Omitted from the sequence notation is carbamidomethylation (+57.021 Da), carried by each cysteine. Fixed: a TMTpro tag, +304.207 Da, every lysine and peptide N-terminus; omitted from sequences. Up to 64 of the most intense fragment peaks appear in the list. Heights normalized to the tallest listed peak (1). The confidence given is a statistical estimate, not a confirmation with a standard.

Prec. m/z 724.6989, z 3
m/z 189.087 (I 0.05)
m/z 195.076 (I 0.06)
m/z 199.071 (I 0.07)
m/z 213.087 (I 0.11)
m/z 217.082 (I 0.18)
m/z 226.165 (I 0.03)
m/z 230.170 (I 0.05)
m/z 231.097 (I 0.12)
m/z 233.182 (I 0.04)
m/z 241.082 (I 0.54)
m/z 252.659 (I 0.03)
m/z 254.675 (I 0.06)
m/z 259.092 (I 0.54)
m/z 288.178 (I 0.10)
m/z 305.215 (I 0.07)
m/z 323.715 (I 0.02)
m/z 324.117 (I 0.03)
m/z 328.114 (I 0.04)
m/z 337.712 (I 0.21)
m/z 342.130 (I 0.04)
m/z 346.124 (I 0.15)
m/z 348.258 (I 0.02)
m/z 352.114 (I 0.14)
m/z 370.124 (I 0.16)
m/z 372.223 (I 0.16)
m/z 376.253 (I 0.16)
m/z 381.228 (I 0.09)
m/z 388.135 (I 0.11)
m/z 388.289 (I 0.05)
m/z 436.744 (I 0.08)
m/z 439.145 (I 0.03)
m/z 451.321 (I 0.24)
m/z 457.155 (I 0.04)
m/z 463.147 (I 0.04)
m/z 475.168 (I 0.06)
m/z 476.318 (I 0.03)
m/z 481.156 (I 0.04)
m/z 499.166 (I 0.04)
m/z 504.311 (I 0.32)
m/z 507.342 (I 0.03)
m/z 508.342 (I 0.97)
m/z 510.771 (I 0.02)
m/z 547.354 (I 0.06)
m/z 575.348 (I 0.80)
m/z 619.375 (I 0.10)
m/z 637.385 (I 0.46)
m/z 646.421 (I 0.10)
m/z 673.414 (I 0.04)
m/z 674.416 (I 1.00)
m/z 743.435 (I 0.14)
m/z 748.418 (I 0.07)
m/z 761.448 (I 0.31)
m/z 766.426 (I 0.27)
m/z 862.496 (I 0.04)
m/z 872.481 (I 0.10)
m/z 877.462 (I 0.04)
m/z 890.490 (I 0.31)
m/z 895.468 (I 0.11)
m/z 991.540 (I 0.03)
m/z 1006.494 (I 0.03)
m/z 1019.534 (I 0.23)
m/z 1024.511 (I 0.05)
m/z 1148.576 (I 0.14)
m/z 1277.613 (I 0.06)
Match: AQAVSEEEEEEEGK
ID confidence: 0.99
Runners-up: none close
Molecular formula: C78[13C]14H148N18[15N]4O37 | Monoisotopic mass: 2171.0727 Da | Mass error: +1.0 ppm | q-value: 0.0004 | Protein: ATP-dependent RNA helicase DDX24 (DDX24, Q9GZR7) | Protein positions: 78-91 | Species: Homo sapiens | Measured neutral mass: 2171.075 Da | Order not shown by the fragments: none
Explained peaks:
674.416: b4
508.342: y2
575.348: b3
259.092: internal EE
241.082: internal EE-18
637.385: y3
504.311: b2
761.448: b5
890.490: b6
766.426: y4
451.321: y1
1019.534: b7
217.082: internal SE
370.124: internal EEE-18
376.253: b1
346.124: internal SEE
1148.576: b8
743.435: b5-18
231.097: internal EE-28
388.135: internal EEE
895.468: y5
646.421: a4
619.375: y3-18
872.481: b6-18
748.418: y4-18
305.215: cleaved tag
199.071: internal SE-18
547.354: a3
1277.613: b9
475.168: internal SEEE
254.675: y2(2+)
189.087: internal SE-28
1024.511: y6
877.462: y5-18
328.114: internal SEE-18
862.496: a6
991.540: a7
226.165: y1(2+)
476.318: a2
1006.494: y6-18
348.258: a1

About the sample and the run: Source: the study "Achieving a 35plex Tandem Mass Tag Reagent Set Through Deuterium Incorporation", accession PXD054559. Sample species: Homo sapiens. Cleaved with trypsin. Fragmented using HCD.